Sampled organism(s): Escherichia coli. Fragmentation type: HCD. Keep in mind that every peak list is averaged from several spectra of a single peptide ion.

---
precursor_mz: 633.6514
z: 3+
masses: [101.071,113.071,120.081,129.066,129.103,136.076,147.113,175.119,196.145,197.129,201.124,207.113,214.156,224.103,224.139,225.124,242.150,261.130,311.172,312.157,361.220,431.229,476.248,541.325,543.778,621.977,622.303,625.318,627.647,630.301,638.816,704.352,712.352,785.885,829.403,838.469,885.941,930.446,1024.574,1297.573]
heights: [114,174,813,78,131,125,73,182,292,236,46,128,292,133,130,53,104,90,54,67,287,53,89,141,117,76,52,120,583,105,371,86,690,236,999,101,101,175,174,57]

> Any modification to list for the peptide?
Yes. On the peptide: oxidation to kynurenine on W6.

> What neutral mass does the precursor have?
Computed: 1897.932 Da. Method: (m/z − 1.00728) × 3.

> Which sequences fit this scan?
QLSFFW(+3.99)RPEEVDVSR
Confidence: 99%

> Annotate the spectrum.
a1 101.071; imm(F) 120.081; y1 175.119; int. LS 201.124; a2 214.156; b2-H2O 224.139; b2-NH3 225.124; b2 242.150; b3-H2O 311.172; b3-NH3 312.157; y3 361.220; b4 476.248; y9++ 543.778; parent-H2O+++ 627.647; y10-NH3++ 630.301; y10++ 638.816; y6 704.352; b11++ 712.352; y12++ 785.885; y13++ 829.403; y14++ 885.941; y8 930.446

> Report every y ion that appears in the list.
y1, y3, y6, y8, y9, y10, y12, y13 and y14.

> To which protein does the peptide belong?
Ribonucleoside-diphosphate reductase 1 subunit beta (nrdB, P69924), residues 44 to 58.

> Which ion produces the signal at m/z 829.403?
At m/z 829.403: y13++, corresponding to the last 13 residues (SFFWRPEEVDVSR), charge 2+.

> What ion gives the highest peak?
The peak at m/z 829.403 belongs to y13++, i.e. the last 13 residues (SFFWRPEEVDVSR), charge 2+.